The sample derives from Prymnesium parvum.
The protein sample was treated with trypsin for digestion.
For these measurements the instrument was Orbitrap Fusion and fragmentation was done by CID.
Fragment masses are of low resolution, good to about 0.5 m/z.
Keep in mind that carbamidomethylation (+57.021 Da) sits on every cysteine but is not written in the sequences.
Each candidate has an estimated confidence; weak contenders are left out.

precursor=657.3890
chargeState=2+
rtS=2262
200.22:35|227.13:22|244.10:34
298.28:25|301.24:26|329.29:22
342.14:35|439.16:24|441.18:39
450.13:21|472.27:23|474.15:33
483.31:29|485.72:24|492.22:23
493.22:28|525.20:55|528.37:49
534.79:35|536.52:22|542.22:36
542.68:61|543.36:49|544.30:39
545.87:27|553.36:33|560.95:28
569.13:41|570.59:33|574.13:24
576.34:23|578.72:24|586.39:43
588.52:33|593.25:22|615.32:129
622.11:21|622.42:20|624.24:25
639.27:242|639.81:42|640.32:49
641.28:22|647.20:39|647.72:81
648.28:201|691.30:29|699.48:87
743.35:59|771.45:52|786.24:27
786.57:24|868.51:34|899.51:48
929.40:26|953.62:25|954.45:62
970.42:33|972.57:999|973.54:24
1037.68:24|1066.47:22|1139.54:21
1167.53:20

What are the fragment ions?
342.14 -> b4; 439.16 -> b5; 492.22 -> b6-H2O; 493.22 -> b6-NH3; 648.28 -> precursor-H2O++; 691.30 -> y7; 786.57 -> y8-H2O; 972.57 -> y10; 973.54 -> y10 13C; 1167.53 -> b13

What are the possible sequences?
AAAKPALALTTGTK (confidence 99%)

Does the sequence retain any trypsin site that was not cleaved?
It has none.

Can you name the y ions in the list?
y7 and y10.

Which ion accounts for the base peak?
m/z 972.57 is assigned as y10, that is, the last 10 residues (PALALTTGTK), charge 1+.